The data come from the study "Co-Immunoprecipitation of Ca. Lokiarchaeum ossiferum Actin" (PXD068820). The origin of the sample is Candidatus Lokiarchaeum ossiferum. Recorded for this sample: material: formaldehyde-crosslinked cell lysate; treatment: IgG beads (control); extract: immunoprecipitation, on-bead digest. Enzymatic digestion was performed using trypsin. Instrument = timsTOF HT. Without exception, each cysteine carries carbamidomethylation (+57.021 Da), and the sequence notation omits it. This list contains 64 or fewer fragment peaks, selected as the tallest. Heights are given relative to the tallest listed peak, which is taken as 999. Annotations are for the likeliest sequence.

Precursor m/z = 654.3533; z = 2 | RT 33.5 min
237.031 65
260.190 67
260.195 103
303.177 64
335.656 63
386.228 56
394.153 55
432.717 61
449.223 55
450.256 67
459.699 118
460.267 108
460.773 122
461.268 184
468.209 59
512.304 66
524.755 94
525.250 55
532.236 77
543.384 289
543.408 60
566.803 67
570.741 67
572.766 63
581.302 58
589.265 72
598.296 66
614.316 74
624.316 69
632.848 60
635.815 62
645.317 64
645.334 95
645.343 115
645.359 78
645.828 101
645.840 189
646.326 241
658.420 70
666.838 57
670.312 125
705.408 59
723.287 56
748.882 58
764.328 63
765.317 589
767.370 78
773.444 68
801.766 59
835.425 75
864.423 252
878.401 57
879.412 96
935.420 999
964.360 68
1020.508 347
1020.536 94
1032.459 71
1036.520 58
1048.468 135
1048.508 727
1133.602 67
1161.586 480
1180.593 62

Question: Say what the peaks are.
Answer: y2 +LK = 260.195; y5 +IGI = 543.384; y6 +D = 658.420; y7 +D = 773.444; b6 = 765.317; b7 +I = 878.401; b8 +G = 935.420; b8^2+ = 468.209; b9 +I = 1048.508; b9^2+ = 524.755; b10 +L = 1161.586; b10^2+ = 581.302; b8-17^2+ = 459.699; a9 = 1020.508; a10 = 1133.602; precursor-18^2+ = 645.343; precursor-17^2+ = 645.840

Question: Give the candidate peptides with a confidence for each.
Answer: NYTRDDIGILK
Match probability: 0.99

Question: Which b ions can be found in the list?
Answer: b6, b7, b8, b9 and b10.

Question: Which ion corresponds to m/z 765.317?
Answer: m/z 765.317 is b6: the first 6 residues (NYTRDD), charge 1+.